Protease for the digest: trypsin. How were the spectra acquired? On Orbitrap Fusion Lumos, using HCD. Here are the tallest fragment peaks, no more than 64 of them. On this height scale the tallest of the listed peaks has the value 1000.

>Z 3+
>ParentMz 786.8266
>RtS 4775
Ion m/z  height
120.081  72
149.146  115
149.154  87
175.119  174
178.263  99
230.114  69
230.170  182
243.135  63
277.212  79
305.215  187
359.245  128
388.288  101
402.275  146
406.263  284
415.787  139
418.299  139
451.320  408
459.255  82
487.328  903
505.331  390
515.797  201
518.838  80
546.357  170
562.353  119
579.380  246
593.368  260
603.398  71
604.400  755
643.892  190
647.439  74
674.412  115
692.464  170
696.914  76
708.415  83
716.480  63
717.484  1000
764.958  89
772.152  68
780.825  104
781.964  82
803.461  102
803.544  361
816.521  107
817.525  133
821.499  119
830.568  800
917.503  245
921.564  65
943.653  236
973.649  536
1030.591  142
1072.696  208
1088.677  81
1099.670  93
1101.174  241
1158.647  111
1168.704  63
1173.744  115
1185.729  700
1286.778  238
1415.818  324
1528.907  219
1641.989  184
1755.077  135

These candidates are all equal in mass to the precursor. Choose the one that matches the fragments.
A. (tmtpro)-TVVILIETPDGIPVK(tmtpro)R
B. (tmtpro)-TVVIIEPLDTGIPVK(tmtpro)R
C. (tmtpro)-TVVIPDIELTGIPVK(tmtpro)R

(A)
Counting the matched b and y ions gives 25 for A, 15 for B and 12 for C.

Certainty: 0.99
Annotated peaks: 175.119: y1, 243.135: int(IE), 305.215: intact tag, 402.275: y4^2, 406.263: b1, 487.328: y6^2, 505.331: b2, 593.368: y8^2, 604.400: b3, 643.892: y9^2, 708.415: y10^2, 717.484: b4, 764.958: y11^2, 780.825: precursor-H2O^3, 803.544: y4, 821.499: y12^2, 830.568: b5, 943.653: b6, 973.649: y6, 1072.696: b7, 1088.677: y7, 1168.704: y8-NH3, 1173.744: b8, 1185.729: y8, 1286.778: y9, 1415.818: y10, 1528.907: y11, 1641.989: y12, 1755.077: y13